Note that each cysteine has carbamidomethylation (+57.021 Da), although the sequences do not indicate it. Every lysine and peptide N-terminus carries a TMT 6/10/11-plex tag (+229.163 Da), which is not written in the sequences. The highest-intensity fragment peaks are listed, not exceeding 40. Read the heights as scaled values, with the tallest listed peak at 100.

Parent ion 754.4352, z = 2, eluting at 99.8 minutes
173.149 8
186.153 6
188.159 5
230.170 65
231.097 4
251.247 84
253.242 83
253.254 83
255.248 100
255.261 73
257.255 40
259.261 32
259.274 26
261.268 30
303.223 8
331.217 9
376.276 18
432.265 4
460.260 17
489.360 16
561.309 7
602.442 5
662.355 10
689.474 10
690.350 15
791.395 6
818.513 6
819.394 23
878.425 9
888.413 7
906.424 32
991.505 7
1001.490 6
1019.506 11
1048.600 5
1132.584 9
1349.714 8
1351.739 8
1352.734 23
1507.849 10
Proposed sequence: TETEESLLK (prob. 0.99)
PTMs: only the fixed ones | Formula: C60[13C]8H116N12[15N]2O23 | Monoisotopic mass: 1506.8547 Da | Error: +0.8 ppm | Measured neutral mass: 1506.856 Da | Order taken from the database: none
Peaks accounted for:
376.276	y1
489.360	y2
602.442	y3
689.474	y4
818.513	y5
1048.600	y7
331.217	b1
460.260	b2
561.309	b3
690.350	b4
819.394	b5
906.424	b6
1019.506	b7
1132.584	b8
888.413	b6-H2O
1001.490	b7-H2O
303.223	a1
432.265	a2
662.355	a4
791.395	a5
878.425	a6
991.505	a7
1507.849	precursor
230.170	tag ion

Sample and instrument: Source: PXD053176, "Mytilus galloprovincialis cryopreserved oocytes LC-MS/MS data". The sample under study is from Mytilus galloprovincialis. enzyme=trypsin. For these measurements the instrument was LTQ Orbitrap Elite.